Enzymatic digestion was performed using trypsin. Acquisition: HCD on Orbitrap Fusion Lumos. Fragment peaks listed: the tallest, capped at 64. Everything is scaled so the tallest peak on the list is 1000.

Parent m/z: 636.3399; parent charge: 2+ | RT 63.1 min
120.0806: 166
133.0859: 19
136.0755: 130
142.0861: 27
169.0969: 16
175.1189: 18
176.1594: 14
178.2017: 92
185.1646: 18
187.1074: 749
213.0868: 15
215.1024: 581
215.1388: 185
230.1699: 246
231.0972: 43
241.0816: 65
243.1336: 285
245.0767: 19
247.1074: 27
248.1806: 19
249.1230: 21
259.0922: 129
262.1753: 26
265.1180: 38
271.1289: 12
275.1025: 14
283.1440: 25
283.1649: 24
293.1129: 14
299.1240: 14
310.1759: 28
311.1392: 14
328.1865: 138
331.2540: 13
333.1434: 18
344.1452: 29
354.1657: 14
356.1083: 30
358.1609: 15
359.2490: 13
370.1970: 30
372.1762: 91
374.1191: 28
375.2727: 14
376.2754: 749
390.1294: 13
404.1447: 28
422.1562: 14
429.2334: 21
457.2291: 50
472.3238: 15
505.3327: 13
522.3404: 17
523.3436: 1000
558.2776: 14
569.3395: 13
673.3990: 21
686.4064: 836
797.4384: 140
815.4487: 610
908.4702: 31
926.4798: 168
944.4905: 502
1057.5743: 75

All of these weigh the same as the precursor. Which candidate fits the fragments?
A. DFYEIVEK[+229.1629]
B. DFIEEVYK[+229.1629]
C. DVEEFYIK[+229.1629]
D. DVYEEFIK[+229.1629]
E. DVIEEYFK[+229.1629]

E fits best.

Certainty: almost certain, 99%
Assigned peaks: 120.08 imm(F), 136.08 imm(Y), 187.11 a_2, 215.10 b_2, 215.14 internal-IE-CO, 230.17 cleaved tag, 231.10 internal-EE-CO, 241.08 internal-EE-H2O, 243.13 internal-IE, 259.09 internal-EE, 265.12 internal-EY-CO, 275.10 internal-EY-H2O, 283.14 internal-YF-CO, 293.11 internal-EY, 310.18 b_3-H2O, 311.14 internal-YF, 328.19 b_3, 354.17 internal-IEE-H2O, 359.25 y_1-NH3, 372.18 internal-IEE, 376.28 y_1, 404.14 internal-EEY-H2O, 422.16 internal-EEY, 429.23 a_4, 457.23 b_4, 505.33 y_2-H2O, 523.34 y_2, 686.41 y_3, 797.44 y_4-H2O, 815.45 y_4, 926.48 y_5-H2O, 944.49 y_5, 1057.57 y_6